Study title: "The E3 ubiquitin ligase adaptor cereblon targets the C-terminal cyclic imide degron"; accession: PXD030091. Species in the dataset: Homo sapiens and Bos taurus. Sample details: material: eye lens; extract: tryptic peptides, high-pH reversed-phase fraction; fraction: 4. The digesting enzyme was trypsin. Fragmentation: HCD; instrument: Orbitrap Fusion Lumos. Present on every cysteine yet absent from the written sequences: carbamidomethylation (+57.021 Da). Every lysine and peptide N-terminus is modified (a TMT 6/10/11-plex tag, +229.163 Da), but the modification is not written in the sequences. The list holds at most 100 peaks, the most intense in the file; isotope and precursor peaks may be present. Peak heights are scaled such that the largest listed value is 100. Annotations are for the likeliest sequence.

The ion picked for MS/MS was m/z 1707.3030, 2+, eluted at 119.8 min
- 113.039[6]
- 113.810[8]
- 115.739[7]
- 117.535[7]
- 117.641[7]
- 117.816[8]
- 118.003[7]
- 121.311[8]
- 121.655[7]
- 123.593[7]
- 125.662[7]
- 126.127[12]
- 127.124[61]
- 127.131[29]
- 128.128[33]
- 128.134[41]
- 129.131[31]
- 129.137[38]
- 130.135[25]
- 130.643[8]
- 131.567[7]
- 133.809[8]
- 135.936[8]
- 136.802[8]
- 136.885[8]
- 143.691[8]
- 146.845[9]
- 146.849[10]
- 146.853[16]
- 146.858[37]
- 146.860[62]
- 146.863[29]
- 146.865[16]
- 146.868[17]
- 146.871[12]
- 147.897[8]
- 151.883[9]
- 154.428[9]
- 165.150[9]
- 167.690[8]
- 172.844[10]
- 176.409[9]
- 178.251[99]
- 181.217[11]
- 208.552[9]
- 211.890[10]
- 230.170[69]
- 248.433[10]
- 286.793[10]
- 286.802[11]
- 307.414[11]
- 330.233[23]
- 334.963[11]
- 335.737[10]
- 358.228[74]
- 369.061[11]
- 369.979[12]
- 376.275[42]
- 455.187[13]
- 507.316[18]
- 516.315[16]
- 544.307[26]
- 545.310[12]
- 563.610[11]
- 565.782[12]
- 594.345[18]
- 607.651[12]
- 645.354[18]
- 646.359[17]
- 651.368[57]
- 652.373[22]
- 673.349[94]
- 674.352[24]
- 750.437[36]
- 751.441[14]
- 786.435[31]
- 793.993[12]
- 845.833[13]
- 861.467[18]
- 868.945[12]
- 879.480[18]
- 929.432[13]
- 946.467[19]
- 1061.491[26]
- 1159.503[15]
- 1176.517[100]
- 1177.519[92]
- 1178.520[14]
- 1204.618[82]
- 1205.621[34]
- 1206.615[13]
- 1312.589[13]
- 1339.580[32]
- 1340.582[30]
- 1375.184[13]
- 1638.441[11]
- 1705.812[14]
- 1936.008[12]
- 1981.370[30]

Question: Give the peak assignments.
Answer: y1 +K (376.275) | y2 +M (507.316) | y3 +S (594.345) | y4 +G (651.368) | y5 +V (750.437) | y6 +E (879.480) | y9 +PNN (1204.618) | b1 +Q (358.228) | b2 +W (544.307) | b3 +E (673.349) | b4 +I (786.435) | b5 +C (946.467) | b6 +D (1061.491) | b7 +D (1176.517) | b8 +Y (1339.580) | y6-H2O (861.467) | b5-NH3 (929.432) | a1 (330.233) | a2 (516.315) | a3 (645.354) | int. PNNE (455.187) | intact tag (230.170) | reporter (126.127) | reporter (127.124) | reporter (127.131) | reporter (128.128) | reporter (128.134) | reporter (129.131) | reporter (129.137) | reporter (130.135) | b2+i (545.310) | y4+i (652.373) | b3+i (674.352) | y5+i (751.441) | b7+i (1177.519) | b7+2i (1178.520) | y9+i (1205.621) | y9+2i (1206.615) | b8+i (1340.582)

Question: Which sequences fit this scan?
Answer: QWEICDDYPSLQAMGWPNNEVGSMK
Reliability: 99%

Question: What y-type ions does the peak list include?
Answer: y1, y2, y3, y4, y5, y6 and y9.

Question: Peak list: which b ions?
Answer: b1, b2, b3, b4, b5, b6, b7 and b8.